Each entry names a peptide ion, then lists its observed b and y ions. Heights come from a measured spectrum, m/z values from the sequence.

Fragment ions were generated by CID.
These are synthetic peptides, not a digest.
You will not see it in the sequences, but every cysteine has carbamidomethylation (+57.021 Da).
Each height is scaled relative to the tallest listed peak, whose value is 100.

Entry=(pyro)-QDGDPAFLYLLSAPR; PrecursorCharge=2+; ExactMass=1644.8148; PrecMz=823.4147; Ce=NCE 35
#1 272.172=12 (y2)
#2 343.209=32 (y3)
#3 399.115=4 (b4)
#4 410.240=6 (y7++)
#5 430.241=27 (y4)
#6 496.167=7 (b5)
#7 540.316=2 (y9++)
#8 543.325=19 (y5)
#9 567.205=31 (b6)
#10 624.361=14 (y11++)
#11 656.409=20 (y6)
#12 681.874=2 (y12++)
#13 710.385=5 (y13++)
#14 714.273=82 (b7)
#15 767.899=1 (y14++)
#16 819.472=3 (y7)
#17 827.357=5 (b8)
#18 932.556=100 (y8)
#19 990.420=18 (b9)
#20 1079.625=18 (y9)
#21 1103.504=18 (b10)
#22 1216.589=29 (b11)
#23 1247.715=3 (y11)
#24 1303.620=37 (b12)
#25 1374.658=2 (b13)
#26 1471.710=2 (b14)

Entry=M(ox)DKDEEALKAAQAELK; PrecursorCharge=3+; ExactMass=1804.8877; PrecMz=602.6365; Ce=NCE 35
#1 260.197=33 (y2)
#2 263.070=4 (b2)
#3 382.642=3 (b6++)
#4 389.239=1 (y3)
#5 391.165=3 (b3)
#6 418.161=5 (b7++)
#7 429.756=21 (y8++)
#8 460.277=8 (y4)
#9 486.298=8 (y9++)
#10 506.192=11 (b4)
#11 521.816=34 (y10++)
#12 538.750=3 (b9++)
#13 574.269=16 (b10++)
#14 586.338=22 (y11++)
#15 588.335=9 (y5)
#16 609.787=3 (b11++)
#17 635.234=11 (b5)
#18 650.859=25 (y12++)
#19 659.372=39 (y6)
#20 673.816=4 (b12++)
#21 708.372=21 (y13++)
#22 709.335=30 (b13++)
#23 730.409=100 (y7)
#24 764.277=26 (b6)
#25 772.420=29 (y14++)
#26 773.856=39 (b14++)
#27 830.398=17 (b15++)
#28 835.314=25 (b7)
#29 858.504=25 (y8)
#30 948.398=51 (b8)
#31 971.588=3 (y9)
#32 1076.493=4 (b9)

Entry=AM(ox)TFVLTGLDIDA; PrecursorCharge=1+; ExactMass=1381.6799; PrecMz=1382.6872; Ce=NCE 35
#1 566.264=4 (b5)
#2 603.298=1 (y6)
#3 679.348=10 (b6)
#4 704.346=15 (y7)
#5 780.396=15 (b7)
#6 817.430=28 (y8)
#7 837.417=10 (b8)
#8 916.499=8 (y9)
#9 950.502=38 (b9)
#10 1063.567=6 (y10)
#11 1065.529=74 (b10)
#12 1164.615=3 (y11)
#13 1178.613=100 (b11)
#14 1293.640=73 (b12)
#15 1311.650=4 (y12)

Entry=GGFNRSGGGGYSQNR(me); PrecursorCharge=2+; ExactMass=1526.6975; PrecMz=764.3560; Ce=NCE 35
#1 262.119=10 (b3)
#2 303.178=4 (y2)
#3 376.162=7 (b4)
#4 398.191=1 (y7++)
#5 431.236=12 (y3)
#6 455.212=4 (y9++)
#7 498.728=6 (y10++)
#8 505.726=2 (b11++)
#9 518.268=17 (y4)
#10 532.263=32 (b5)
#11 549.242=3 (b12++)
#12 576.779=7 (y11++)
#13 613.271=7 (b13++)
#14 619.295=13 (b6)
#15 633.800=13 (y12++)
#16 670.292=15 (b14++)
#17 676.316=21 (b7)
#18 681.331=4 (y5)
#19 707.335=25 (y13++)
#20 733.338=35 (b8)
#21 735.845=29 (y14++)
#22 738.353=26 (y6)
#23 790.359=14 (b9)
#24 795.374=21 (y7)
#25 847.381=11 (b10)
#26 852.396=25 (y8)
#27 909.417=53 (y9)
#28 996.449=100 (y10)
#29 1010.444=44 (b11)
#30 1097.476=17 (b12)
#31 1225.534=21 (b13)
#32 1339.577=48 (b14)

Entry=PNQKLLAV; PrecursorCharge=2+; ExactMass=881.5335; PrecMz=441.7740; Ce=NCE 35
#1 189.123=65 (y2)
#2 212.103=48 (b2)
#3 291.174=3 (b5++)
#4 302.207=13 (y3)
#5 340.162=35 (b3)
#6 347.716=17 (b6++)
#7 383.235=100 (b7++)
#8 393.248=17 (y7++)
#9 415.292=8 (y4)
#10 468.257=25 (b4)
#11 543.386=34 (y5)
#12 581.341=33 (b5)
#13 671.445=70 (y6)
#14 694.425=96 (b6)
#15 765.462=47 (b7)
#16 785.488=49 (y7)

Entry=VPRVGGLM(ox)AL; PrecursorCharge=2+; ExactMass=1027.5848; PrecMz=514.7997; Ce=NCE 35
#1 197.128=4 (b2)
#2 203.139=18 (y2)
#3 255.163=2 (b5++)
#4 283.674=2 (b6++)
#5 340.216=4 (b7++)
#6 350.174=16 (y3)
#7 353.230=13 (b3)
#8 413.734=62 (b8++)
#9 449.252=100 (b9++)
#10 452.298=9 (b4)
#11 463.258=3 (y4)
#12 465.266=76 (y9++)
#13 509.319=4 (b5)
#14 566.341=5 (b6)
#15 577.301=4 (y6)
#16 676.370=9 (y7)
#17 679.425=25 (b7)
#18 826.460=44 (b8)
#19 832.471=8 (y8)
#20 897.497=20 (b9)
#21 929.524=6 (y9)

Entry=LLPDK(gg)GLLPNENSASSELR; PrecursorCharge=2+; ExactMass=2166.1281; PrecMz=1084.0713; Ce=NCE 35
#1 504.278=2 (y4)
#2 591.310=4 (y5)
#3 662.347=3 (y6)
#4 681.393=4 (b5)
#5 709.886=1 (b12++)
#6 738.414=53 (b6)
#7 749.379=4 (y7)
#8 851.499=10 (b7)
#9 863.422=5 (y8)
#10 864.947=11 (y15++)
#11 964.583=40 (b8)
#12 970.987=75 (y17++)
#13 992.464=3 (y9)
#14 1027.529=8 (y18++)
#15 1061.635=2 (b9)
#16 1106.507=2 (y10)
#17 1175.678=1 (b10)
#18 1203.560=100 (y11)
#19 1304.721=1 (b11)
#20 1316.644=24 (y12)
#21 1418.764=1 (b12)
#22 1429.728=3 (y13)
#23 1486.750=11 (y14)
#24 1505.796=1 (b13)
#25 1576.833=2 (b14)
#26 1879.940=2 (b17)
#27 1993.024=1 (b18)

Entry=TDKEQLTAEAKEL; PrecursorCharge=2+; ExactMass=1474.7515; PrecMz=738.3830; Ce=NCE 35
#1 261.145=2 (y2)
#2 345.177=3 (b3)
#3 389.239=13 (y3)
#4 408.709=2 (b7++)
#5 437.748=2 (y8++)
#6 460.277=20 (y4)
#7 474.219=14 (b4)
#8 501.777=4 (y9++)
#9 508.748=1 (b9++)
#10 544.267=1 (b10++)
#11 566.298=2 (y10++)
#12 589.319=10 (y5)
#13 602.278=11 (b5)
#14 608.314=10 (b11++)
#15 630.346=47 (y11++)
#16 660.356=20 (y6)
#17 672.836=100 (b12++)
#18 687.859=5 (y12++)
#19 715.362=26 (b6)
#20 761.404=26 (y7)
#21 816.410=17 (b7)
#22 874.488=17 (y8)
#23 887.447=12 (b8)
#24 1002.547=14 (y9)
#25 1016.490=27 (b9)
#26 1087.527=35 (b10)
#27 1131.589=16 (y10)
#28 1215.622=18 (b11)
#29 1259.684=2 (y11)

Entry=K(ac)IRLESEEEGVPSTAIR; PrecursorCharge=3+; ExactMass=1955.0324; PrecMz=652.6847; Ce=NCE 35
#1 284.197=2 (b2)
#2 288.203=1 (y2)
#3 322.690=19 (y6++)
#4 359.240=2 (y3)
#5 372.224=1 (y7++)
#6 400.735=1 (y8++)
#7 440.298=5 (b3)
#8 449.753=1 (b7++)
#9 460.288=2 (y4)
#10 514.275=5 (b8++)
#11 529.777=1 (y10++)
#12 547.320=4 (y5)
#13 553.382=1 (b4)
#14 578.796=15 (b9++)
#15 594.299=2 (y11++)
#16 607.307=38 (b10++)
#17 637.815=3 (y12++)
#18 644.373=100 (y6)
#19 682.425=4 (b5)
#20 705.367=2 (b12++)
#21 743.441=3 (y7)
#22 769.457=2 (b6)
#23 799.407=2 (b14++)
#24 800.462=8 (y8)
#25 834.926=2 (b15++)
#26 836.929=1 (y15++)
#27 891.468=6 (b16++)
#28 893.471=2 (y16++)
#29 898.499=3 (b7)
#30 929.505=2 (y9)
#31 1027.542=2 (b8)
#32 1058.548=1 (y10)
#33 1156.584=1 (b9)
#34 1213.606=2 (b10)
#35 1312.674=9 (b11)

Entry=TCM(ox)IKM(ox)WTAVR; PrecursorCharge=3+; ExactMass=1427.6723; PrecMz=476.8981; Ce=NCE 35
#1 175.119=8 (y1)
#2 223.640=2 (y4++)
#3 262.086=16 (b2)
#4 274.187=5 (y2)
#5 316.679=9 (y5++)
#6 325.654=1 (b5++)
#7 345.224=33 (y3)
#8 390.197=21 (y6++)
#9 399.171=7 (b6++)
#10 409.121=5 (b3)
#11 446.272=38 (y4)
#12 454.245=29 (y7++)
#13 492.211=7 (b7++)
#14 510.787=13 (y8++)
#15 522.205=10 (b4)
#16 542.735=9 (b8++)
#17 578.253=3 (b9++)
#18 584.304=100 (y9++)
#19 627.788=1 (b10++)
#20 632.352=26 (y5)
#21 650.300=16 (b5)
#22 664.320=23 (y10++)
#23 779.387=5 (y6)
#24 797.335=5 (b6)

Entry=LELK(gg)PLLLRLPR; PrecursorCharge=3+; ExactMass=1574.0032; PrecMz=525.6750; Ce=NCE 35
#1 243.134=22 (b2)
#2 271.182=2 (y4++)
#3 272.172=1 (y2)
#4 356.218=6 (b3)
#5 384.266=2 (y6++)
#6 404.750=2 (b6++)
#7 440.808=2 (y7++)
#8 461.292=1 (b7++)
#9 489.335=76 (y8++)
#10 517.834=5 (b8++)
#11 598.356=8 (b4)
#12 610.404=53 (y9++)
#13 652.427=2 (b10++)
#14 666.946=100 (y10++)
#15 695.409=2 (b5)
#16 731.467=13 (y11++)

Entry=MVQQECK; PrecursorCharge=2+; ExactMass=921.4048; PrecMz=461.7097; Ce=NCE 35
#1 147.113=5 (y1)
#2 231.116=21 (b2)
#3 282.626=1 (y4++)
#4 307.143=17 (y2)
#5 346.655=23 (y5++)
#6 359.175=12 (b3)
#7 396.189=8 (y6++)
#8 436.186=9 (y3)
#9 487.233=3 (b4)
#10 564.245=27 (y4)
#11 616.276=7 (b5)
#12 692.303=100 (y5)
#13 776.307=7 (b6)
#14 791.372=15 (y6)

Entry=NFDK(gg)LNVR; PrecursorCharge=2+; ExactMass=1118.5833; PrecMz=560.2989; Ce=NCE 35
#1 175.119=18 (y1)
#2 262.119=18 (b2)
#3 274.187=15 (y2)
#4 310.145=2 (b4++)
#5 366.687=3 (b5++)
#6 372.230=6 (y5++)
#7 377.146=12 (b3)
#8 388.230=48 (y3)
#9 423.709=9 (b6++)
#10 429.743=17 (y6++)
#11 473.243=2 (b7++)
#12 501.314=46 (y4)
#13 503.277=100 (y7++)
#14 619.283=27 (b4)
#15 732.367=19 (b5)
#16 743.452=19 (y5)
#17 846.410=12 (b6)
#18 858.479=24 (y6)
#19 945.479=10 (b7)
#20 1005.548=2 (y7)